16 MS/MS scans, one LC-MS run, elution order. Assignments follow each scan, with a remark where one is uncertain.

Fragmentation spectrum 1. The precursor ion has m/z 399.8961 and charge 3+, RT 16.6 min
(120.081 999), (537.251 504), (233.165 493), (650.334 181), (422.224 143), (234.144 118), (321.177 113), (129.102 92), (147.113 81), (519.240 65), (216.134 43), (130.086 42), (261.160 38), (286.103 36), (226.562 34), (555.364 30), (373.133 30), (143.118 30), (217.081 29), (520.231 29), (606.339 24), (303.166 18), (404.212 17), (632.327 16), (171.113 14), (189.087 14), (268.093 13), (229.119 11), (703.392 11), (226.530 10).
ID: AVLNPPPPQHK - 90%
Protein match: Small GTPase rac1p (FOMPIDRAFT_1022087, S8EI58)
Neutral mass: 1196.666 Da
Order not fixed by the main ion series: A1-V2, L3-P5, P7-H10
Explained peaks: 129.102: y1-18 | 147.113: y1 | 130.086: y1-17 | 143.118: a2 | 606.339: y5 | 171.113: b2 | 703.392: y6

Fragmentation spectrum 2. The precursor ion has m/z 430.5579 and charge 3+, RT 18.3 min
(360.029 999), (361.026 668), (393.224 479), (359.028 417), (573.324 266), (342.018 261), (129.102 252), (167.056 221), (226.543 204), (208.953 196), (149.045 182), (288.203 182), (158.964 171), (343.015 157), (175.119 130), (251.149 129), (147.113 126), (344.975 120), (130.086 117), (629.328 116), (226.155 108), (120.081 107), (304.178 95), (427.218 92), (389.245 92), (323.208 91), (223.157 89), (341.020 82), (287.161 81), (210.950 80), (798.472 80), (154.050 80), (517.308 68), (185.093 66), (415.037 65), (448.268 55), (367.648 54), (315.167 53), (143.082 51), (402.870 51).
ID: FRPNEEQTIR - 90%
Protein match: Glucose-methanol-choline oxidoreductase N-terminal domain-containing protein (FOMPIDRAFT_156775, S8E633)
Neutral mass: 1288.652 Da
Order not fixed by the main ion series: F1-R2, P3-E6
Explained peaks: 288.203: y2 | 175.119: y1 | 629.328: y5-17 | 120.081: imm(F) | 304.178: b2 | 389.245: y3 | 517.308: y4 | 315.167: y5-17^2

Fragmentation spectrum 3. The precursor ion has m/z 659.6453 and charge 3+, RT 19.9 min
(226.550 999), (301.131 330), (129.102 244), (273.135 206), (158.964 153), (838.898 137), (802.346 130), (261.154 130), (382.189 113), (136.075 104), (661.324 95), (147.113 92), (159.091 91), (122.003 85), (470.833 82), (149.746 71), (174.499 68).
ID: HYVQGGDFGNREENINK - 90%
Protein match: 60S ribosomal protein L7 (FOMPIDRAFT_1024565, S8E162)
Neutral mass: 1975.914 Da
Order not fixed by the main ion series: H1-Y2, V3-N14
Explained peaks: 301.131: b2 | 129.102: y1-18 | 273.135: a2 | 838.898: y15^2 | 802.346: b14^2 | 261.154: y2 | 382.189: b3-18 | 136.075: imm(Y) | 147.113: y1

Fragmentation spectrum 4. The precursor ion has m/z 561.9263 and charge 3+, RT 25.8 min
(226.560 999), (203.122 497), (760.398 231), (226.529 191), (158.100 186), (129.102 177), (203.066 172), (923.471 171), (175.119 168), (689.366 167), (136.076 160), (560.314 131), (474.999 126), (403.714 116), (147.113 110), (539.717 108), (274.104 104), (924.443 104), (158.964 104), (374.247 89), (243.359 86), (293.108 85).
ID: MVSDAEQYAEADKAR - 90%
Neutral mass: 1682.757 Da
Order not fixed by the main ion series: M1-Q7, A11-D12, K13-A14
Explained peaks: 203.122: a2 | 760.398: y7 | 923.471: y8 | 175.119: y1 | 689.366: y6 | 136.076: imm(Y) | 560.314: y5 | 274.104: SDA internal | 374.247: y3

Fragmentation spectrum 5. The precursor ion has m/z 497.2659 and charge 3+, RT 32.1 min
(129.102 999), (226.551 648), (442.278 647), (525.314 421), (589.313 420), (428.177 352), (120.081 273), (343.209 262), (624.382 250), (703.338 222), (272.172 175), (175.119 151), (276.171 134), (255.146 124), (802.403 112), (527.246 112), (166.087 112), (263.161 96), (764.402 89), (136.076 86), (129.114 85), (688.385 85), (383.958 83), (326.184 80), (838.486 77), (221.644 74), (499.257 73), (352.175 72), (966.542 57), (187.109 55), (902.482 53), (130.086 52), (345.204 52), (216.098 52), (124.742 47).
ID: FKPSQDVVM(ox)VAPR - 99%
Protein match: Acetohydroxy-acid reductoisomerase (FOMPIDRAFT_1028183, S8G0C6)
Neutral mass: 1488.776 Da
Order not fixed by the main ion series: F1-K2, P3-Q5
Explained peaks: 442.278: y4 | 525.314: y5-64 | 589.313: y5 | 428.177: PSQD internal | 120.081: imm(F) | 343.209: y3 | 624.382: y6-64 | 703.338: b6 | 272.172: y2 | 175.119: y1 | 276.171: b2 | 255.146: y2-17 | 802.403: b7 | 527.246: PSQDV internal | 129.114: imm(R) | 688.385: y6 | 326.184: y3-17 | 221.644: y4^2 | 352.175: b6^2 | 966.542: y9-64 | 902.482: y8 | 216.098: SQ internal

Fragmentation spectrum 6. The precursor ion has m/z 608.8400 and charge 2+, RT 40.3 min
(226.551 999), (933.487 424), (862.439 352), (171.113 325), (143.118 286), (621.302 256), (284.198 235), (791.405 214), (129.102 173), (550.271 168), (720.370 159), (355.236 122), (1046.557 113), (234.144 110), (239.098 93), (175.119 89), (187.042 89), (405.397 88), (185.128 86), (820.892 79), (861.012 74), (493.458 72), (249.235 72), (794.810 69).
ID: AVIAAAVAC(cam)GVSK - 99%
Protein match: 3-beta hydroxysteroid dehydrogenase/isomerase domain-containing protein (FOMPIDRAFT_1032342, S8DV93)
Neutral mass: 1215.665 Da
Order not fixed by the main ion series: A1-V2, C9-V11, S12-K13
Explained peaks: 933.487: y10 | 862.439: y9 | 171.113: b2 | 143.118: a2 | 621.302: y6 | 284.198: b3 | 791.405: y8 | 129.102: y1-18 | 550.271: y5 | 720.370: y7 | 355.236: b4 | 1046.557: y11 | 234.144: y2 | 185.128: IA internal

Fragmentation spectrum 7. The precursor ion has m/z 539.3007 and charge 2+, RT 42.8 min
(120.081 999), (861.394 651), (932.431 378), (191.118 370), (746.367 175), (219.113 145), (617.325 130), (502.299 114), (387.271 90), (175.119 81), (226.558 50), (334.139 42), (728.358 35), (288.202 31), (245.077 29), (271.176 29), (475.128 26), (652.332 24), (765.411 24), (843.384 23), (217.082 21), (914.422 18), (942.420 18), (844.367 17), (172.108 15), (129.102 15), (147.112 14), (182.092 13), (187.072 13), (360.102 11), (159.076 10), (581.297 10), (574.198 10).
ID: QALLAYAAEK - 90%
Neutral mass: 1076.587 Da
Order not fixed by the main ion series: Q1-L3, Y6-E9
Explained peaks: 652.332: y6 | 765.411: y7 | 172.108: a2 | 129.102: y1-18 | 147.112: y1 | 182.092: b2-18 | 581.297: y5
Likely also present: FADEDDVLR, charge 2, m/z 540.25; its peaks: 175.119: y1 | 219.113: b2 | 288.202: y2 | 334.139: b3 | 387.271: y3 | 502.299: y4 | 617.325: y5 | 746.367: y6 | 861.394: y7 | 932.431: y8

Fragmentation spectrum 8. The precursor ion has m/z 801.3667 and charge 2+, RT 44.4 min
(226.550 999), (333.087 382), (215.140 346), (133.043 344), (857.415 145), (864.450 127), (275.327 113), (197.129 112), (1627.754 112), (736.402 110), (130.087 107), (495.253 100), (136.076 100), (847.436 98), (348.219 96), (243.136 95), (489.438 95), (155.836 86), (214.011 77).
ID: EIC(cam)GDYQQLNYAK - 90%
Protein match: Nucleoporin (FOMPIDRAFT_98858, S8EKM3)
Neutral mass: 1600.719 Da
Order not fixed by the main ion series: E1-I2, C3-Y6, Q8-L9, N10-K13
Explained peaks: 333.087: C(cam)GD internal | 215.140: a2 | 133.043: imm(C(cam)) | 864.450: y7 | 736.402: y6 | 130.087: y1-17 | 495.253: y4 | 136.076: imm(Y) | 847.436: y7-17 | 243.136: b2

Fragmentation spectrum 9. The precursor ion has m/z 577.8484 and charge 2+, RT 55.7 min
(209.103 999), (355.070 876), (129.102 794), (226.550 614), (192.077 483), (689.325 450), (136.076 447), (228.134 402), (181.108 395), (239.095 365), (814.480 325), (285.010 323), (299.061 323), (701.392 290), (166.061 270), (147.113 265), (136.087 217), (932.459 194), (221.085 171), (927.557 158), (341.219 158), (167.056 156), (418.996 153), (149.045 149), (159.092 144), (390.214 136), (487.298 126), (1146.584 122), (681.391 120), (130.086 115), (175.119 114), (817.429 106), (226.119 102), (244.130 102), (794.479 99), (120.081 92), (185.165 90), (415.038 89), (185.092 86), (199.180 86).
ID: GAVIIVDNVVR - 90%
Protein match: O-methyltransferase family 3 protein (FOMPIDRAFT_1110334, S8ELL7)
Neutral mass: 1153.682 Da
Order not fixed by the main ion series: G1-V3, V6-D7, N8-V10
Explained peaks: 228.134: b3 | 814.480: y7 | 701.392: y6 | 927.557: y8 | 341.219: b4 | 487.298: y4 | 175.119: y1

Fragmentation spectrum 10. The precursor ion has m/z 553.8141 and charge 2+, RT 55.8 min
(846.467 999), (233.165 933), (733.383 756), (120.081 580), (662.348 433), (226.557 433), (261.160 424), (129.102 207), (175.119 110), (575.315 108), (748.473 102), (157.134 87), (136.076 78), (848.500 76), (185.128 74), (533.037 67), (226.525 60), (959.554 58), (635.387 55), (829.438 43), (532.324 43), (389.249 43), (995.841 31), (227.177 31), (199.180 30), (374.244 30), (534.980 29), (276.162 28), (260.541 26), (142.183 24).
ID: FIIASGELTR - 99%
Neutral mass: 1105.614 Da
Order not fixed by the main ion series: G6-E7, L8-T9
Explained peaks: 846.467: y8 | 233.165: a2 | 733.383: y7 | 120.081: imm(F) | 662.348: y6 | 261.160: b2 | 175.119: y1 | 575.315: y5 | 157.134: IA-28 internal | 185.128: IA internal | 959.554: y9 | 829.438: y8-17 | 389.249: y3 | 227.177: II internal | 199.180: II-28 internal | 374.244: b3

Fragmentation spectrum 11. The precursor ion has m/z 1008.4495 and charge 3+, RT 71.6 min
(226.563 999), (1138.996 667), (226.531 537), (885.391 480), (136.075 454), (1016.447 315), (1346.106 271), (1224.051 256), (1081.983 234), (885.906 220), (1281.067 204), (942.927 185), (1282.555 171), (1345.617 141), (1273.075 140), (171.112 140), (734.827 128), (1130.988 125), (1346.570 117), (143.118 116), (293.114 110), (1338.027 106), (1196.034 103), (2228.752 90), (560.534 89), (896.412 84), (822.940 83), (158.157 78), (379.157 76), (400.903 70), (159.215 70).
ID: VAYENGINMFDTAEGYSEGESEREIGR - 90%
Protein match: NADP-dependent oxidoreductase domain-containing protein (FOMPIDRAFT_1021762, S8G2E3)
Neutral mass: 3022.327 Da
Order not fixed by the main ion series: V1-A2, Y3-E4, G6-I7, T12-E14, G15-R27
Explained peaks: 1138.996: y20^2 | 885.391: y16^2 | 136.075: imm(Y) | 1016.447: y18^2 | 1224.051: y22^2 | 1081.983: y19^2 | 1281.067: y23^2 | 942.927: y17^2 | 171.112: b2 | 734.827: y13^2 | 143.118: a2 | 293.114: YE internal

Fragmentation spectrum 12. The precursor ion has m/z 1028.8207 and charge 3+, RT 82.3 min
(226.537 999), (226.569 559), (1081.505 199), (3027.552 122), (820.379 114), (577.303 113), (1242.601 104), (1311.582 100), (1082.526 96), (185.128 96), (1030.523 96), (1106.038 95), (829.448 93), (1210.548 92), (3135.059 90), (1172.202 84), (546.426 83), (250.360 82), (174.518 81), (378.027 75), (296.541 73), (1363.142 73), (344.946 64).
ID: LAGTEEGDTPDRVGYVLTEGGFGADMGLEK - 90%
Protein match: C-1-tetrahydrofolate synthase, cytoplasmic (FOMPIDRAFT_1126251, S8DZW3)
Neutral mass: 3083.440 Da
Order not fixed by the main ion series: L1-A2, G3-E6, G7-T9, P10-L17, G20-F22, G23-D25, M26-K30
Explained peaks: 1081.505: y11 | 820.379: y8 | 577.303: y5 | 1242.601: y24^2 | 1311.582: y13 | 185.128: b2 | 1106.038: y21^2 | 1210.548: y12 | 1363.142: y26-17^2

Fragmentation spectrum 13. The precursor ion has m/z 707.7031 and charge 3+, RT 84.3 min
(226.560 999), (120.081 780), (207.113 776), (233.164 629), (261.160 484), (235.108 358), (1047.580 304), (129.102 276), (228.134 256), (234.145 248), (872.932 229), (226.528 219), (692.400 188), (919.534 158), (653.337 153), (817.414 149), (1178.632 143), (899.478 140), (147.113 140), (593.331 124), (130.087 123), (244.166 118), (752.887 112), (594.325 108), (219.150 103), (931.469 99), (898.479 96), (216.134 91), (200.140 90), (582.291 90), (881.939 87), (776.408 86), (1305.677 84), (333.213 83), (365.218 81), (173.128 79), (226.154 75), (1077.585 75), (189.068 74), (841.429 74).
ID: LFVQESIYDKFM(ox)SALVSK - 90%
Protein match: Aldehyde dehydrogenase domain-containing protein (FOMPIDRAFT_1168103, S8DXK2)
Neutral mass: 2120.087 Da
Order not fixed by the main ion series: L1-F2, V3-Q4, S6-K10, F11-L15
Explained peaks: 120.081: imm(F) | 233.164: a2 | 261.160: b2 | 129.102: y1-18 | 234.145: y2 | 872.932: y15-17^2 | 817.414: y14^2 | 147.113: y1 | 130.087: y1-17 | 752.887: y13^2 | 898.479: y8 | 216.134: y2-18 | 333.213: y3
Likely also present: SFMGANIVVEFAK, charge 2, m/z 706.87; its peaks: 235.108: b2 | 365.218: y3 | 593.331: y5 | 692.400: y6 | 1047.580: y10 | 1178.632: y11

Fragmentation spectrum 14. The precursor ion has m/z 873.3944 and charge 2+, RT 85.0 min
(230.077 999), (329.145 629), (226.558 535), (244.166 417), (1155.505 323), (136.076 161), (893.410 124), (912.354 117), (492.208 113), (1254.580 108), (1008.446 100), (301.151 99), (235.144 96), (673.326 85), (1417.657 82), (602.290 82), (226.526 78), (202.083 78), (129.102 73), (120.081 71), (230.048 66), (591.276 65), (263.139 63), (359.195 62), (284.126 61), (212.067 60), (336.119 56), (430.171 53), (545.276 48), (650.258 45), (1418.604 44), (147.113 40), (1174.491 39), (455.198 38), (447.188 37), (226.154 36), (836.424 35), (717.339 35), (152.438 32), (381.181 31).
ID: DNVYVFDGYAGWDPK - 99%
Neutral mass: 1744.774 Da
Order not fixed by the main ion series: D1-N2, G8-Y9
Explained peaks: 230.077: b2 | 329.145: b3 | 244.166: y2 | 1155.505: y10 | 136.076: imm(Y) | 893.410: y8 | 492.208: b4 | 1254.580: y11 | 1008.446: y9 | 301.151: a3 | 235.144: VY-28 internal | 673.326: y6 | 1417.657: y12 | 602.290: y5 | 202.083: a2 | 129.102: y1-18 | 120.081: imm(F) | 591.276: b5 | 263.139: VY internal | 359.195: y3 | 212.067: b2-18 | 336.119: DGY internal | 430.171: AGWD internal | 545.276: y4 | 147.113: y1 | 226.154: y2-18

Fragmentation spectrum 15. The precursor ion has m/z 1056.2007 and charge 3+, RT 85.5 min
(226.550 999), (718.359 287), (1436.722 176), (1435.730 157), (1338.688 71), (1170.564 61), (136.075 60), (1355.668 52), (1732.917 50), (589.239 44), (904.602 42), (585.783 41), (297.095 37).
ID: LSSLASC(cam)LHNSLATLYPPAPLAEEEQQAR - 60%
Neutral mass: 3165.580 Da
Explained peaks: 718.359: y13^2 | 1436.722: y13 iso1 | 1435.730: y13 | 1338.688: y12 | 1170.564: b11 | 136.075: imm(Y) | 585.783: b11^2

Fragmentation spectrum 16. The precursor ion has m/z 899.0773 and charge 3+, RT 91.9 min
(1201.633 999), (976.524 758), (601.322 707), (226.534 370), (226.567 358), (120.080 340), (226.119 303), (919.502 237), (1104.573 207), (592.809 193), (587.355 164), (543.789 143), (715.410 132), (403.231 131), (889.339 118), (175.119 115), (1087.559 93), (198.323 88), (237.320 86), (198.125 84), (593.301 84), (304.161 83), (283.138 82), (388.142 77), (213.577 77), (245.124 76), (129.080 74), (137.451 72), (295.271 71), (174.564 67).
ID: WTGWEDNFAGSDGAPQGGFQALVER - 90%
Protein match: Amine oxidase domain-containing protein (FOMPIDRAFT_1046867, S8EE94)
Neutral mass: 2694.210 Da
Order not fixed by the main ion series: W1-A14, G18-F19, A21-L22
Explained peaks: 1201.633: y11 | 976.524: y9 | 601.322: y11^2 | 120.080: imm(F) | 226.119: PQ internal | 919.502: y8 | 1104.573: y10 | 592.809: y11-17^2 | 587.355: y5 | 543.789: y10-18^2 | 715.410: y6 | 403.231: y3 | 175.119: y1 | 1087.559: y10-17 | 198.125: PQ-28 internal | 304.161: y2 | 283.138: PQG internal

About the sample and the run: Biological source: Fomitopsis pinicola. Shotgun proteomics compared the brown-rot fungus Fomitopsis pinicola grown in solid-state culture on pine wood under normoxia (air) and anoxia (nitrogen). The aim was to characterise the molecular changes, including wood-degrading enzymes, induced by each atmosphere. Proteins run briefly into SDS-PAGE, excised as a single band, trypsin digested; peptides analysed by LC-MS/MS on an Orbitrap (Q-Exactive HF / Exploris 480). Cleavage enzyme: trypsin. The instrument used was Orbitrap Exploris 480.